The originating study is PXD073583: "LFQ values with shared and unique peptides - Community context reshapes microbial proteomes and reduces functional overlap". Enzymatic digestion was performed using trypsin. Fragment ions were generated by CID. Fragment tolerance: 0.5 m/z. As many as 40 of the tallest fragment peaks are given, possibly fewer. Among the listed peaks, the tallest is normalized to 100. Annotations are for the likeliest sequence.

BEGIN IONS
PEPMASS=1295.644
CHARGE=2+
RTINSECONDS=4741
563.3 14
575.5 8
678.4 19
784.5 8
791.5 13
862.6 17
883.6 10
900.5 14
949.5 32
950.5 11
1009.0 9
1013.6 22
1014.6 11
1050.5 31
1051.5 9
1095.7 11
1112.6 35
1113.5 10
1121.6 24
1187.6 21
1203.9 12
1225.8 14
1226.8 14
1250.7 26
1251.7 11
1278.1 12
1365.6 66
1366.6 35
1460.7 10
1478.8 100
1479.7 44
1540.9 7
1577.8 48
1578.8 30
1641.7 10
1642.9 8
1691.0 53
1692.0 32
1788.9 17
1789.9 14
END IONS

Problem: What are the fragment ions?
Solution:
563.3: y5
678.4: y6
791.5: y7
862.6: y8
949.5: y9
1050.5: y10
1121.6: y11
1250.7: y12
1365.6: y13
1478.8: y14
1577.8: y15
1691.0: y16
1203.9: y22^2
575.5: b5
900.5: b8
1013.6: b9
1112.6: b10
1225.8: b11
1540.9: b14
1460.7: y14-18
784.5: b7-17
883.6: b8-17
1095.7: b10-17
950.5: y9 13C
1014.6: b9 13C
1051.5: y10 13C
1113.5: b10 13C
1251.7: y12 13C
1366.6: y13 13C
1479.7: y14 13C
1578.8: y15 13C
1692.0: y16 13C

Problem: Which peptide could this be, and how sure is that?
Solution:
* ALFENPEVLVLDEATSALDGETEK 99%

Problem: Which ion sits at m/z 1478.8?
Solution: Ion: y14. m/z: 1478.8. Corresponds to the last 14 residues (LDEATSALDGETEK), charge 1+.

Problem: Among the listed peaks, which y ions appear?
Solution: y5, y6, y7, y8, y9, y10, y11, y12, y13, y14, y15, y16 and y22.

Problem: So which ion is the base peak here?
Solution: The identity of the m/z 1478.8 peak is y14: the last 14 residues (LDEATSALDGETEK), charge 1+.